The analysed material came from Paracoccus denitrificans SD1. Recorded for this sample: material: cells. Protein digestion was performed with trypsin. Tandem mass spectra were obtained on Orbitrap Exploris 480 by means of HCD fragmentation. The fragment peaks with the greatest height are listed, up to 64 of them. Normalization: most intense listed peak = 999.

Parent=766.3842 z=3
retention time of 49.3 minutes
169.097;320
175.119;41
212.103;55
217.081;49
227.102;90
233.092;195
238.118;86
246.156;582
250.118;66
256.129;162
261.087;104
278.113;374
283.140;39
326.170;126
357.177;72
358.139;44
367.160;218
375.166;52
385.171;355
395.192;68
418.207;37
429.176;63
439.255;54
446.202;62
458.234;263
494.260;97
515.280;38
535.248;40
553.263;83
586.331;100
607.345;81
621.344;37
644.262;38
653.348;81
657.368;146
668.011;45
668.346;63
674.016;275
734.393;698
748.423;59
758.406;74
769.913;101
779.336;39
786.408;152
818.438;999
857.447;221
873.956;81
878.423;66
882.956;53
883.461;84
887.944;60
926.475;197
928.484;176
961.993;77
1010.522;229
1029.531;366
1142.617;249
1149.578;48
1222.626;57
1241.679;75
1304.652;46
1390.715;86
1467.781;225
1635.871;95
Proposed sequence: YNPASEPAPEVITAAEAKPDAR (confidence 99%)
Modifications: none
Chemical formula: C100H157N27O35
Theoretical neutral mass: 2296.1335 Da
Mass error: -1.2 ppm
Share of listed intensity explained: 86%
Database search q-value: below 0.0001
Protein's organism: Paracoccus denitrificans
Neutral mass: 2296.131 Da
Order not shown by the fragments: Y1-N2, P9-E10, P19-D20
Annotated peaks: 169.097 -> internal PA, 175.119 -> y1+, 212.103 -> internal NP, 217.081 -> internal SE, 227.102 -> internal EP, 238.118 -> internal PAS-H2O, 246.156 -> y2+, 250.118 -> a2+, 256.129 -> internal PAS, 261.087 -> b2-NH3+, 278.113 -> b2+, 283.140 -> internal NPA, 326.170 -> internal PEV, 358.139 -> b3-NH3+, 375.166 -> b3+, 385.171 -> internal PASE, 395.192 -> internal EPAP, 418.207 -> a4+, 429.176 -> b4-NH3+, 439.255 -> internal PEVI, 446.202 -> b4+, 458.234 -> y4+, 494.260 -> internal PAPEV, 553.263 -> internal PASEPA, 586.331 -> y5+, 607.345 -> internal PAPEVI, 621.344 -> y12++, 644.262 -> b6-H2O+, 657.368 -> y6+, 674.016 -> y20+++, 734.393 -> y14++, 769.913 -> y15++, 786.408 -> y7+, 818.438 -> y16++, 857.447 -> y8+, 873.956 -> y17-H2O++, 882.956 -> y17++, 883.461 -> y17++ M+1, 926.475 -> y18++, 928.484 -> y9+, 961.993 -> y19++, 1010.522 -> y20++, 1029.531 -> y10+, 1142.617 -> y11+, 1241.679 -> y12+, 1467.781 -> y14+, 1635.871 -> y16+